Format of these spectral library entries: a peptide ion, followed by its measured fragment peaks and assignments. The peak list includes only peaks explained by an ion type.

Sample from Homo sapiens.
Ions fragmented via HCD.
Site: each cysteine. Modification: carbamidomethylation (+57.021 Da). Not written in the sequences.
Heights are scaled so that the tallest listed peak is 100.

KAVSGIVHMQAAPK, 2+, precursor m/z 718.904
110.071	2 (imm(H))
129.102	43 (y1-H2O)
130.086	4 (y1-NH3)
147.113	11 (y1)
171.112	4 (internal AV)
182.128	5 (b2-H2O)
183.112	3 (b2-NH3)
200.139	7 (b2)
226.154	20 (y2-H2O)
244.165	100 (y2)
271.212	4 (a3)
281.196	15 (b3-H2O)
299.207	23 (b3)
315.202	14 (y3)
357.212	5 (internal VSGI)
368.228	8 (b4-H2O)
386.239	22 (b4)
396.737	4 (b8^2)
443.259	5 (b5)
514.297	9 (y5)
526.289	11 (b10^2)
528.353	9 (a6)
553.294	4 (b11-NH3^2)
556.345	20 (b6)
561.806	19 (b11^2)
569.805	9 (y11^2)
597.326	24 (b12^2)
619.339	32 (y12^2)
627.415	2 (a7)
645.338	18 (y6)
654.856	19 (y13^2)
655.409	13 (b7)
709.900	14 (p-H2O^2)
710.396	18 (p-NH3^2)
782.396	39 (y7)
792.470	11 (b8)
881.465	40 (y8)
1051.568	33 (b10)
1122.609	16 (b11)
1138.601	46 (y11)
1175.632	4 (b12-H2O)
1176.622	6 (b12-NH3)
1193.643	71 (b12)
1237.674	20 (y12)
1308.706	14 (y13)
Confidence in the match: 99%

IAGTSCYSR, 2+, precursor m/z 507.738
101.071	5 (internal AG-CO)
112.087	7 (imm(R-NH3))
129.066	2 (internal AG)
131.082	5 (internal GT-CO)
136.076	43 (imm(Y))
157.134	54 (a2)
158.092	6 (y1-NH3)
159.077	2 (internal GT)
175.119	30 (y1)
185.129	35 (b2)
242.150	8 (b3)
245.125	3 (y2-NH3)
262.153	5 (y2)
406.671	9 (y7-H2O^2)
425.213	8 (y3)
442.190	3 (y8-H2O^2)
585.243	15 (y4)
672.276	27 (y5)
773.325	11 (y6)
812.338	11 (y7-H2O)
830.346	100 (y7)
883.372	10 (y8-H2O)
901.384	85 (y8)
Confidence in the match: 99%

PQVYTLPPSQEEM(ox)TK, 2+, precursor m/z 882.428
129.102	5 (y1-H2O)
136.075	4 (imm(Y))
147.112	4 (y1)
198.123	8 (a2)
216.098	3 (internal SQ)
226.118	62 (b2)
228.133	3 (internal QV)
297.191	3 (a3)
325.186	43 (b3)
460.253	7 (a4)
488.249	13 (b4)
531.740	3 (y9^2)
571.287	13 (b5-H2O)
589.296	11 (b5)
674.386	8 (a6)
684.370	17 (b6-H2O)
702.382	8 (b6)
868.374	3 (y7)
901.424	3 (y8-CH4SO)
965.422	8 (y8)
998.476	43 (y9-CH4SO)
1044.467	5 (y9-H2O)
1045.462	5 (y9-H2O isotope)
1062.473	100 (y9)
1111.562	5 (y10-CH4SO)
1175.550	8 (y10)
1212.605	3 (y11-CH4SO)
1276.600	10 (y11)
1375.665	7 (y12-CH4SO)
1439.666	10 (y12)
1474.736	3 (y13-CH4SO)
1538.743	6 (y13)
Confidence in the match: 99%

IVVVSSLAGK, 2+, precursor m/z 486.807
129.102	9 (y1-H2O)
130.086	2 (y1-NH3)
147.112	3 (y1)
157.133	4 (internal LA-CO)
171.149	13 (internal VV-CO)
185.129	5 (internal LA)
185.165	74 (a2)
199.144	9 (internal VV)
201.123	1 (internal SL)
204.134	5 (y2)
213.159	47 (b2)
270.144	1 (internal SSL-H2O)
275.171	12 (y3)
288.154	1 (internal SSL)
298.213	1 (internal VVV)
312.227	8 (b3)
359.190	3 (internal SSLA)
388.253	3 (y4)
458.255	5 (y5-NH3)
475.285	6 (y5)
562.319	37 (y6)
643.376	1 (y7-H2O)
661.387	37 (y7)
760.454	100 (y8)
859.524	15 (y9)
Confidence in the match: 99%

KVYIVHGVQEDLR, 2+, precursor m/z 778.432
110.071	2 (imm(H))
175.119	10 (y1)
200.175	3 (a2)
210.160	3 (b2-H2O)
228.170	3 (b2)
249.160	3 (internal YI-CO)
263.139	2 (internal VY)
277.155	2 (internal YI)
288.202	92 (y2)
373.223	4 (b3-H2O)
376.222	12 (internal VYI)
391.235	4 (b3)
403.229	4 (y3)
476.324	12 (a4)
477.244	8 (y8^2)
487.297	3 (b4-NH3)
504.318	10 (b4)
513.281	4 (internal YIVH)
526.777	10 (y9^2)
575.390	15 (a5)
603.386	19 (b5)
660.333	4 (y5)
664.855	40 (y11^2)
712.453	11 (a6)
714.385	8 (y12^2)
714.891	8 (y12^2 isotope)
740.446	25 (b6)
759.396	4 (y6)
769.427	8 (p-H2O^2)
816.419	63 (y7)
953.478	100 (y8)
1052.544	61 (y9)
1165.632	16 (y10)
1268.658	39 (b11)
1328.695	18 (y11)
Confidence in the match: 99%